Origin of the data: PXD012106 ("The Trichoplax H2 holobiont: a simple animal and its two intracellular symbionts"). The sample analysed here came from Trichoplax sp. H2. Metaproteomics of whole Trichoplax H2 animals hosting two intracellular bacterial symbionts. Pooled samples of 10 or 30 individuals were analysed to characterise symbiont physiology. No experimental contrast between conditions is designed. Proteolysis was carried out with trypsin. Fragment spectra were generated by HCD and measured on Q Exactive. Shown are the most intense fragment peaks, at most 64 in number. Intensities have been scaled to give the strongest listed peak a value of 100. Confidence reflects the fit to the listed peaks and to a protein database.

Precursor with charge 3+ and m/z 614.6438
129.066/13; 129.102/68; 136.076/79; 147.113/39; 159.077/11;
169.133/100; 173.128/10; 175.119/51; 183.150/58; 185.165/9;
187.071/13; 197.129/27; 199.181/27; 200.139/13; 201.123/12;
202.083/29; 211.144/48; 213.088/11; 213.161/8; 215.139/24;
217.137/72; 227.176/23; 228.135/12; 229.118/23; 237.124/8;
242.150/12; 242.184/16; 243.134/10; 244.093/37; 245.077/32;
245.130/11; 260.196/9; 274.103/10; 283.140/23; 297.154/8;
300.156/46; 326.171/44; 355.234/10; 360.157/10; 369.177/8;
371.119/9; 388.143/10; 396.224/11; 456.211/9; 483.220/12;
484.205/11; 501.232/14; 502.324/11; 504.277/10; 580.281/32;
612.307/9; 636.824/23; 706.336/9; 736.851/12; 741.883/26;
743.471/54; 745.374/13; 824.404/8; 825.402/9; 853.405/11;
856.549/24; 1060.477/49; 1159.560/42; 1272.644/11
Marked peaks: {"y1-18": 129.102, "y1": 147.113, "y12(2+)": 736.851, "b10": 1159.560}
Potential peptides: {"QQIIEEALSM[Oxidation]RNEHK": "tentative"}
Precursor neutral mass: 1840.910 Da
Apparently also in the isolation window: GADEILQIEIK, 2+, precursor 614.85. Ions: b2 129.066, b3 244.093, y2 260.196, y4 502.324, y6 743.471, y7 856.549